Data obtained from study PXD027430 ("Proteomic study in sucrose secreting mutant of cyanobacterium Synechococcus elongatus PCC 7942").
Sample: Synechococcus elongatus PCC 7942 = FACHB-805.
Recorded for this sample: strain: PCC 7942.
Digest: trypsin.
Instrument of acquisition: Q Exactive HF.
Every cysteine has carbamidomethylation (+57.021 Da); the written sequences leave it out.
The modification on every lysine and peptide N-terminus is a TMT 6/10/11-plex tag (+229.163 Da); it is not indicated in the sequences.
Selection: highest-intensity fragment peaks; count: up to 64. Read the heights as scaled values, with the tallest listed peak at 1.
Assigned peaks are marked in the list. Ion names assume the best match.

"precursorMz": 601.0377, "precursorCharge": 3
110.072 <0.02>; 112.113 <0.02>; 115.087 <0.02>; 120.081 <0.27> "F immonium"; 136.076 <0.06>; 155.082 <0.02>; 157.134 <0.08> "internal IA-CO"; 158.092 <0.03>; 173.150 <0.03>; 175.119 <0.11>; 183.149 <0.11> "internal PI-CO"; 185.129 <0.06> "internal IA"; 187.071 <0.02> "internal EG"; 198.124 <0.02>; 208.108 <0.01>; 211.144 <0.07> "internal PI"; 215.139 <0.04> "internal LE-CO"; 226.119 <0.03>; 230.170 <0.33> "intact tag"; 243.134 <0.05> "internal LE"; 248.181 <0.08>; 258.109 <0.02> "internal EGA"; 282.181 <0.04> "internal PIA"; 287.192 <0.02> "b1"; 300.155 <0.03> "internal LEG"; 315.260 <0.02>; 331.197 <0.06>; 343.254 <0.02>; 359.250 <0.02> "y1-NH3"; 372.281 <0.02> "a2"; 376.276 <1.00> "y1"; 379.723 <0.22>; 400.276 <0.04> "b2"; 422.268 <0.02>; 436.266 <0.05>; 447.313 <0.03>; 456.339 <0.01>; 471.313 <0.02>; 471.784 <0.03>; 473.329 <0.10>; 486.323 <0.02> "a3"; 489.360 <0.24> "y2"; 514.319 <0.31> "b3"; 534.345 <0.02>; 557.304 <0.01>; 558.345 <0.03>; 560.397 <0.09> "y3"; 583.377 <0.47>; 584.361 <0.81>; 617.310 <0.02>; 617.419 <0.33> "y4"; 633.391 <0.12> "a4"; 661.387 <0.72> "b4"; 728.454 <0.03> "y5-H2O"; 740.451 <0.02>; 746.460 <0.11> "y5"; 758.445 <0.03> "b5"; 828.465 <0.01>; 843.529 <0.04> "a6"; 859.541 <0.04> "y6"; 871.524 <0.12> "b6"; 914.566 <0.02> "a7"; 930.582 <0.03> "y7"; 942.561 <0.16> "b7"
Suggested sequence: GINFPIALEGALK, probability 99%
Theoretical neutral mass: 1800.0915 Da
Intensity explained: 66%
Bonds covered: 12 of 12
Species: Synechococcus elongatus
Precursor neutral mass: 1800.091 Da
Stretches of unproven order: none